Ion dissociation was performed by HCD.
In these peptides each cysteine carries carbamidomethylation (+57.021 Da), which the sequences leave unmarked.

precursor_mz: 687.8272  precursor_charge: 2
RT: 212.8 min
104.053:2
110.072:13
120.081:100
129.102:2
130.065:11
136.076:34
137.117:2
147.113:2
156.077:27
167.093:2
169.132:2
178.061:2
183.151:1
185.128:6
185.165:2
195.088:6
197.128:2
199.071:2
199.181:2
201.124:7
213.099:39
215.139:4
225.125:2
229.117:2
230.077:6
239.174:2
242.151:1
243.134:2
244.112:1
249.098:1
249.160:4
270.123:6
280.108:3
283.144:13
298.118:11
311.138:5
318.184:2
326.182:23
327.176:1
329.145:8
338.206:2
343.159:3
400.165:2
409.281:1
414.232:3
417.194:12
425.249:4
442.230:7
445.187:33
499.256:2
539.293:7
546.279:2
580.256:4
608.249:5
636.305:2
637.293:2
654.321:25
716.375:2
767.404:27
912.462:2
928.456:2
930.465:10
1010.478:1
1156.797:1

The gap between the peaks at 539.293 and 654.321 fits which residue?
A gap of 115.028 fits aspartate (D), residue mass 115.027.

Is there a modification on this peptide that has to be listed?
Yes. To report: cyclisation to pyroglutamate on the N-terminus.

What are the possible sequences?
(pyro)-QWFYLDNVIGH
Conf.: 0.99
Not ruled out: -

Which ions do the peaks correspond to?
[(156.077, "y1"), (213.099, "y2"), (326.182, "y3"), (425.249, "y4"), (539.293, "y5"), (654.321, "y6"), (767.404, "y7"), (930.465, "y8"), (298.118, "b2"), (445.187, "b3"), (608.249, "b4"), (195.088, "y2-H2O"), (636.305, "y6-H2O"), (637.293, "y6-NH3"), (912.462, "y8-H2O"), (280.108, "b2-H2O"), (270.123, "a2"), (417.194, "a3"), (580.256, "a4"), (201.124, "internal-LD-CO"), (229.117, "internal-LD"), (230.077, "internal-DN"), (283.144, "internal-FY-CO"), (311.138, "internal-FY"), (329.145, "internal-DNV"), (343.159, "internal-LDN"), (442.230, "internal-LDNV"), (110.072, "imm H"), (120.081, "imm F"), (136.076, "imm Y")]

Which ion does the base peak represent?
The ion imm F gives the peak at m/z 120.081; it corresponds to the immonium ion of phenylalanine.